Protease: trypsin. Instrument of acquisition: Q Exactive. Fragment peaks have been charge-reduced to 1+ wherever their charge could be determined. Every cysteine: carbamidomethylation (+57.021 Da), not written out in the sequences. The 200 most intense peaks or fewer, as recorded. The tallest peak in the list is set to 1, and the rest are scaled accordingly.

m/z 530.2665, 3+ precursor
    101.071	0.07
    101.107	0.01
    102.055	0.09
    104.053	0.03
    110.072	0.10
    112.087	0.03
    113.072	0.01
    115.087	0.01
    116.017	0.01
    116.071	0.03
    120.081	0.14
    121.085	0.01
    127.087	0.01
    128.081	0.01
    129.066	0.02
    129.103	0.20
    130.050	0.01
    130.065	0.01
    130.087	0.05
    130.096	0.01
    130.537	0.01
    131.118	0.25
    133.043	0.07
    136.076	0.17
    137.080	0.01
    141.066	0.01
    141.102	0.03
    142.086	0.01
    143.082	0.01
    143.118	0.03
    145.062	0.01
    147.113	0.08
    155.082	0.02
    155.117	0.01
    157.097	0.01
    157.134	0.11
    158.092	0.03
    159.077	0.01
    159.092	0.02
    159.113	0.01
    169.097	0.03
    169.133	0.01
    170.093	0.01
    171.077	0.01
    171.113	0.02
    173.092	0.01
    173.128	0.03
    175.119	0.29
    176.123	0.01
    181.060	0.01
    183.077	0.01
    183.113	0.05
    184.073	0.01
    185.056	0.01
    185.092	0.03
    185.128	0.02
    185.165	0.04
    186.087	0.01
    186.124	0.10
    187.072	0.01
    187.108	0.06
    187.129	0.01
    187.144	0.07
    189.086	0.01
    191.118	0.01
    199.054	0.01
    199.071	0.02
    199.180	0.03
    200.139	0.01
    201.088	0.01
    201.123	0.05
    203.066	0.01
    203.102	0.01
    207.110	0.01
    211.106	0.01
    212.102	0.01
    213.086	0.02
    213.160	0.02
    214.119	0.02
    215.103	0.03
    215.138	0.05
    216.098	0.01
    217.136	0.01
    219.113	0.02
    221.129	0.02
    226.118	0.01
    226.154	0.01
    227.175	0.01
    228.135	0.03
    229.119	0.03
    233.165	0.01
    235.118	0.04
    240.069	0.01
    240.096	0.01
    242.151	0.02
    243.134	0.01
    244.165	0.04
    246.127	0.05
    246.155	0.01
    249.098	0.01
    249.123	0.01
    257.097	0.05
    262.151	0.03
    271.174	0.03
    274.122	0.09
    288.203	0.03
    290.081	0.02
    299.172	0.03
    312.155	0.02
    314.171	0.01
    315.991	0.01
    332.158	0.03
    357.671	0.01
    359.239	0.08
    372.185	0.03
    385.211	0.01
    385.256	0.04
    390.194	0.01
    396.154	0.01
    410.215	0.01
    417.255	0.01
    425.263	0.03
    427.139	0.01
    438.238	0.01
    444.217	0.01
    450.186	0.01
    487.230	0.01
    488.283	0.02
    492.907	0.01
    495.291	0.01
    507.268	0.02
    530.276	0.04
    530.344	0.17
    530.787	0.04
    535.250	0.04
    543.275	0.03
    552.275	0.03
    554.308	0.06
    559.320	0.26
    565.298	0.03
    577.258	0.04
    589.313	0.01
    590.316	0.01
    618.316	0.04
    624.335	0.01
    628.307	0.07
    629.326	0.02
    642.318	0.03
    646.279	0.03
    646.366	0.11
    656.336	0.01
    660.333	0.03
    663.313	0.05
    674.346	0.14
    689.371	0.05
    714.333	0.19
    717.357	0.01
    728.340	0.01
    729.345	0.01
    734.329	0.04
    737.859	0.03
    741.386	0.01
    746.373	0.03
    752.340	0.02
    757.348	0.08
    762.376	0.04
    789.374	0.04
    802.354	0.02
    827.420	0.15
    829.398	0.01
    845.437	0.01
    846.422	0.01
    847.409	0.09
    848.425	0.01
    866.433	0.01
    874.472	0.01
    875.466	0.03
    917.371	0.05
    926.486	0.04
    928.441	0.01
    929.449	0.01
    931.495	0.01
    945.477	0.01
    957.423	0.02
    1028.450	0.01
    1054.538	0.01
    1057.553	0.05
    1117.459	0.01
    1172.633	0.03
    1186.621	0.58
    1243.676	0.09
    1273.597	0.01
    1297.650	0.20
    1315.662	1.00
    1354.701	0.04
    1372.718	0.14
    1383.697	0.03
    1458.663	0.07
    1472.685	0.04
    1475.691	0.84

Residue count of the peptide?
Length: 13 residues.

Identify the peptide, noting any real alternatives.
- KGDAYQVLCEHIR [0.99]

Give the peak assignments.
175.12 is y1, 714.33 is y5, 136.08 is imm(Y), 827.42 is y6, 186.12 is b2, 110.07 is imm(H), 102.06 is imm(E), 133.04 is imm(C(cam)), 101.07 is imm(Q), 554.31 is y4, 663.31 is b6, 762.38 is b7, 535.25 is b5, 926.49 is y7, 875.47 is b8, 271.17 is y2-17, 288.20 is y2, 158.09 is y1-17, 169.10 is b2-17, 372.19 is b4, 425.26 is y3, 112.09 is imm(R-17), 646.28 is b6-17, 332.16 is b6^2, 137.08 is imm(Y) iso1, 438.24 is b8^2, 176.12 is y1 iso1, 357.67 is y5^2, 1054.54 is y8, 101.11 is a1, 187.13 is b2 iso1